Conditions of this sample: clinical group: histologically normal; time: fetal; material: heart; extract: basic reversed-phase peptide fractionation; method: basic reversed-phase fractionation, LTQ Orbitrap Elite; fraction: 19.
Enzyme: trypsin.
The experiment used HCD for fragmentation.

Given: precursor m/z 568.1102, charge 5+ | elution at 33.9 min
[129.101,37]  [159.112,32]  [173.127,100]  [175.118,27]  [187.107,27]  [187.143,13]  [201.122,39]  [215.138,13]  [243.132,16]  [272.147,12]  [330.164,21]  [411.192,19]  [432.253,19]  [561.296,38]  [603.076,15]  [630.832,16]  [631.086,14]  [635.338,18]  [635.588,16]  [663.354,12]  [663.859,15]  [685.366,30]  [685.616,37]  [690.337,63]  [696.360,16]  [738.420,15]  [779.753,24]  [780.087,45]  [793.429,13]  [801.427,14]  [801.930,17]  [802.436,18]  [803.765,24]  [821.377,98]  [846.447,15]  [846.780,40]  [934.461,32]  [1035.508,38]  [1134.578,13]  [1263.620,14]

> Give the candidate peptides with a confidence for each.
1) VSIEAPKREPQPIKEVTIMEEKER [0.99]

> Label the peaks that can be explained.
{"int SI-CO": 173.13, "y6+": 821.38, "y5+": 690.34, "y19+++ isotope": 780.09, "y21+++ isotope": 846.78, "int SI": 201.12, "y8+": 1035.51, "y4+": 561.30, "y7+": 934.46, "a2+": 159.11, "y1+": 175.12, "b2+": 187.11, "y19+++": 779.75, "int SIE": 330.16, "y6++": 411.19, "y3+": 432.25, "y13++ 2nd isotope": 802.44, "y13++ isotope": 801.93, "y11++": 696.36, "int IE": 243.13, "y21+++": 846.45, "y10+": 1263.62, "y13++": 801.43, "int TI": 215.14, "int TI-CO": 187.14, "y9+": 1134.58, "y4-H2O++": 272.15}

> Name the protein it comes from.
Titin (TTN, Q8WZ42), residues 10632 to 10655.